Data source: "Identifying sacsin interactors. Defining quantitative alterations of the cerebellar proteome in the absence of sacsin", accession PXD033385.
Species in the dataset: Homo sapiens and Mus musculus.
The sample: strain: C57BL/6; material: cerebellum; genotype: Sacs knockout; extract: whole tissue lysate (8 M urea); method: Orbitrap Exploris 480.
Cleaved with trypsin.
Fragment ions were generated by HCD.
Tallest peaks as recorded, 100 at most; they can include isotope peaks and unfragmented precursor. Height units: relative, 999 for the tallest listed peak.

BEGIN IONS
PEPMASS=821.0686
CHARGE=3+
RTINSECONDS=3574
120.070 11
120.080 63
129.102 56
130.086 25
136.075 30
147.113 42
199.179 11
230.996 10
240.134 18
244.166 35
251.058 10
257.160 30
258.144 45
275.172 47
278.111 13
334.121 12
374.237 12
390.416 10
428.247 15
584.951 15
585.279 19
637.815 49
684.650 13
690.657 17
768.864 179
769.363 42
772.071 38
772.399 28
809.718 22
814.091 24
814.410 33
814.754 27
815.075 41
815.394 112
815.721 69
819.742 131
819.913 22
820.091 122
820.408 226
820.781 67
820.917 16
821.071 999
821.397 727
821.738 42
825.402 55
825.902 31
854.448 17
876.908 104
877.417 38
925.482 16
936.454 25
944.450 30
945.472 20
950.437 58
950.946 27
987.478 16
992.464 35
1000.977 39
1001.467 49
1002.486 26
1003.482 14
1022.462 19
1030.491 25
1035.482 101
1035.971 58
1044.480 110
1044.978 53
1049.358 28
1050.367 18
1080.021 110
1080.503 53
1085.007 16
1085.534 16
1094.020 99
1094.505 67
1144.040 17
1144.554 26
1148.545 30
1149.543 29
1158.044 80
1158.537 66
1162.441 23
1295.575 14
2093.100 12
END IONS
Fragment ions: 120.080 [immonium F], 129.102 [y1-18], 130.086 [y1-17], 136.075 [immonium Y], 147.113 [y1], 257.160 [y2-18], 258.144 [y2-17], 275.172 [y2], 374.237 [y3], 585.279 [y10-18^2+], 637.815 [b12^2+], 768.864 [b14^2+], 769.363 [b14^2+ M+1], 815.075 [precursor-18^3+], 815.394 [precursor-17^3+], 815.721 [precursor-17^3+ M+1], 821.071 [precursor^3+], 825.402 [b15^2+], 825.902 [b15^2+ M+1], 854.448 [b8], 876.908 [b16^2+], 877.417 [b16^2+ M+1], 925.482 [b9], 950.437 [b17^2+], 950.946 [b17^2+ M+1], 987.478 [y17-18^2+], 992.464 [b18-17^2+], 1000.977 [b18^2+], 1035.482 [b19-18^2+], 1035.971 [b19-17^2+], 1044.480 [b19^2+], 1044.978 [b19^2+ M+1], 1085.007 [b20-18^2+], 1094.020 [b20^2+], 1144.040 [y21-18^2+], 1144.554 [y21-17^2+], 1158.044 [b21^2+], 1158.537 [b21^2+ M+1]
Top candidate: RGGQALRDAGYEFDICFTSVQK
Confidence in the match: confident, 99%
Modified residues: none | Calculated mass: 2460.1856 Da | Mass error: -0.7 ppm | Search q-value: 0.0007 | Observed mass: 2460.184 Da | Residues whose order the peaks leave open: R1-D8, G10-E12, F13-D14